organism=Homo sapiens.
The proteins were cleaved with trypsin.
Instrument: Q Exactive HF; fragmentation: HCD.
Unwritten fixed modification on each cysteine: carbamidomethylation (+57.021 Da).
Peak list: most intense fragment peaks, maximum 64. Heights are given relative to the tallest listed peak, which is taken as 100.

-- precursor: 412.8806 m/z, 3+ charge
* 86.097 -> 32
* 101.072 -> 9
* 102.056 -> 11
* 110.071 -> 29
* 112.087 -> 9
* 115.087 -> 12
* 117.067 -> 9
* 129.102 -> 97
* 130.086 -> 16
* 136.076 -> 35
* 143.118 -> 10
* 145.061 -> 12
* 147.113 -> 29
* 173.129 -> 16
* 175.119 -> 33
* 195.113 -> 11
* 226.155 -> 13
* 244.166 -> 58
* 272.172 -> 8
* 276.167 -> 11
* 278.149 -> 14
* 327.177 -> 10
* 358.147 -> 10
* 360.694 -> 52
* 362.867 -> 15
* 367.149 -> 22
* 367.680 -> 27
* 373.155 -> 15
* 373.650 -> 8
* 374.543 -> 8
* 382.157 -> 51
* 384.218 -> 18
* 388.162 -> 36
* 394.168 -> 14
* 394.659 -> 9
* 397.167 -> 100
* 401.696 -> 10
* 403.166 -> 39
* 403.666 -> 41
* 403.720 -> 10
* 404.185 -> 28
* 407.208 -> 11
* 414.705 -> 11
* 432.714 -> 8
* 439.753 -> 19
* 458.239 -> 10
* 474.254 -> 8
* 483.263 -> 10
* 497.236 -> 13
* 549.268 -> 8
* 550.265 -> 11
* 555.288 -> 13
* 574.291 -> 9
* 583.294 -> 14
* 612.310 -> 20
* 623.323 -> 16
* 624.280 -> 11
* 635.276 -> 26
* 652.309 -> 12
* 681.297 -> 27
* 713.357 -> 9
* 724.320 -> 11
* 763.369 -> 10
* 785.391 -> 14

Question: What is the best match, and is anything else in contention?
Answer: AYREDKTEPK (99%)

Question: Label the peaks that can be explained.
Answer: 147.113 -> y1 | 244.166 -> y2 | 474.254 -> y4 | 583.294 -> y9++ | 635.276 -> b5 | 763.369 -> b6 | 432.714 -> b7++ | 497.236 -> b8++ | 129.102 -> y1-H2O | 130.086 -> y1-NH3 | 226.155 -> y2-H2O | 414.705 -> y7-H2O++ | 574.291 -> y9-H2O++ | 407.208 -> p-NH3+++ | 102.056 -> imm E | 112.087 -> imm R-NH3 | 136.076 -> imm Y

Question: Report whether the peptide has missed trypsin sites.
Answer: 2 skipped, after R3 and K6.